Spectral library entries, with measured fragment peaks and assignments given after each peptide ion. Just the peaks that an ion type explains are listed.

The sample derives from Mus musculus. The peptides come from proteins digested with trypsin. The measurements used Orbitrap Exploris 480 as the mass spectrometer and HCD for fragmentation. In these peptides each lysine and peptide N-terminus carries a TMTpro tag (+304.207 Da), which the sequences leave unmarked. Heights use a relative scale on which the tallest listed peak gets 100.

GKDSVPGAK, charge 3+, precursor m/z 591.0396
305.216 14 tag ion
451.323 22 y1
455.289 22 b3^2+
498.806 28 b4^2+
522.360 10 y2
548.341 25 b5^2+
579.383 12 y3
676.436 100 y4
959.563 11 y7-18
996.604 9 b4
1067.679 10 a5
1095.676 9 b5
Probability correct: 0.99

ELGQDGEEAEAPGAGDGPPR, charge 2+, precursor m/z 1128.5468
155.083 2 PG internal
175.120 3 y1
305.217 4 tag ion
352.200 6 y3-17
369.227 6 y3
398.170 2 PGAGD internal
406.266 4 a1
409.222 3 y4-17
426.249 100 y4
434.260 28 b1
519.351 3 a2
547.345 7 b2
598.299 4 y6
604.367 3 b3
704.431 3 a4
726.357 2 y8
732.426 4 b4
806.384 3 y9-17
823.411 18 y9
847.454 16 b5
894.449 14 y10
1023.493 4 y11
1033.520 6 b7
1094.531 7 y12
1119.543 4 p-18^2+
1162.562 6 b8
1223.571 5 y13
1233.602 4 b9
1362.647 11 b10
1409.639 29 y15
1433.681 8 b11
1524.672 3 y16
1709.753 5 y18
1710.749 6 y18 isotope
1822.827 6 y19
1830.843 3 b16
Probability correct: 0.99

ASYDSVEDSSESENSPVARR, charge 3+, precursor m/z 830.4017
136.077 9 Imm-Y
175.120 58 y1
305.216 9 tag ion
376.253 18 b1
385.233 9 y3-17
400.233 13 y7^2+
463.287 10 b2
508.271 27 y9^2+
581.355 23 y5-17
626.353 12 b3
659.825 100 y12^2+
668.387 14 y6-17
717.338 22 y13^2+
741.379 51 b4
782.431 19 y7-17
799.458 12 y7
810.401 20 b5-18
824.395 15 p-18^3+
828.411 47 b5
865.906 9 y16-18^2+
866.406 12 y16-17^2+
874.911 79 y16^2+
927.481 22 b6
998.508 18 y9-17
1015.533 10 y9
1056.525 17 b7
1171.553 19 b8
1214.585 9 y11-17
1301.618 12 y12-17
1318.642 26 y12
1416.643 13 y13-17
1545.686 14 y14-17
Probability correct: 0.99

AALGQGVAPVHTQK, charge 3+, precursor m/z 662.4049
186.089 17 GQ internal
305.216 31 tag ion
376.253 39 b1
400.244 49 y4-18^2+
409.249 39 y4^2+
447.292 51 b2
451.323 58 y1
507.311 14 y6^2+
560.377 63 b3
579.383 55 y2
617.399 39 b4
680.431 95 y3
745.458 30 b5
802.480 100 b6
817.491 41 y4
873.553 21 a7
901.550 43 b7
902.553 46 b7 isotope
972.587 56 b8
1013.612 23 y6
1168.708 20 b10
1169.715 26 b10 isotope
Probability correct: 0.99